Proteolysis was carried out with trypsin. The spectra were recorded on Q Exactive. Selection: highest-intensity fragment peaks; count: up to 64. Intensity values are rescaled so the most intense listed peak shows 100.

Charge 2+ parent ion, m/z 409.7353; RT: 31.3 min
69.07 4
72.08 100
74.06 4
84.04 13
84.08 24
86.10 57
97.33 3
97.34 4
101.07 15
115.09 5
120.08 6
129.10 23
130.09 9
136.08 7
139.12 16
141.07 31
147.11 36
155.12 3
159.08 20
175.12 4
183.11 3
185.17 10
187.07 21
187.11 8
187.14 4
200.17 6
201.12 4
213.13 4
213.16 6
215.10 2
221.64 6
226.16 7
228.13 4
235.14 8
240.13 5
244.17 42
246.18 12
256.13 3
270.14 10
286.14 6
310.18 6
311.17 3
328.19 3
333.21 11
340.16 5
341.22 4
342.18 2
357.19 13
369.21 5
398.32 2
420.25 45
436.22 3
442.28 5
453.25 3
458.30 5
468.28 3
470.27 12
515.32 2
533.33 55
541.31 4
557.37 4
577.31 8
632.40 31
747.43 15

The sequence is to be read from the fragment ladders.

Precursor (2+) at m/z 409.7353: neutral mass 817.456 Da.

Start at 19.018 (water plus a proton) and follow the y series from the C-terminus:
y1 147.11: +128.09 = K
y2 246.18: +99.07 = V
y3 333.21: +87.03 = S
y4 420.25: +87.04 = S
y5 533.33: +113.08 = L/I
y6 632.40: +99.07 = V
y7 747.43: +115.03 = D
Final y -> MH+: 71.03 = A

The b ions, taken from the N-terminus, build up from a proton (1.007):
b? 187.07: +186.06 = a gap that may be W, or A + D, or E + G (this step gives no order)
b? 286.14: +99.07 = V

The matching sequence is ADVLSSVK, which has a calculated mass of 817.455 Da. The steps do not tell L from I, so the letters chosen there are not shown by the ladders.

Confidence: 0.99
Marked peaks: 72.08 [imm(V)]; 84.08 [imm(K-NH3)]; 86.10 [imm(L/I)]; 129.10 [y1-H2O]; 130.09 [y1-NH3]; 147.11 [y1]; 159.08 [a2]; 183.11 [internal LS-H2O]; 185.17 [internal VL-CO]; 187.07 [b2]; 187.11 [internal SV]; 201.12 [internal LS]; 213.16 [internal VL]; 215.10 [internal DV]; 246.18 [y2]; 286.14 [b3]; 328.19 [internal DVL]; 333.21 [y3]; 420.25 [y4]; 515.32 [y5-H2O]; 533.33 [y5]; 632.40 [y6]; 747.43 [y7]
Probable co-eluting peptide: KNNIAQVTIPK [z=3] - 244.17 [y2]; 357.19 [b3]; 458.30 [y4]; 470.27 [b4]; 541.31 [b5]; 557.37 [y5]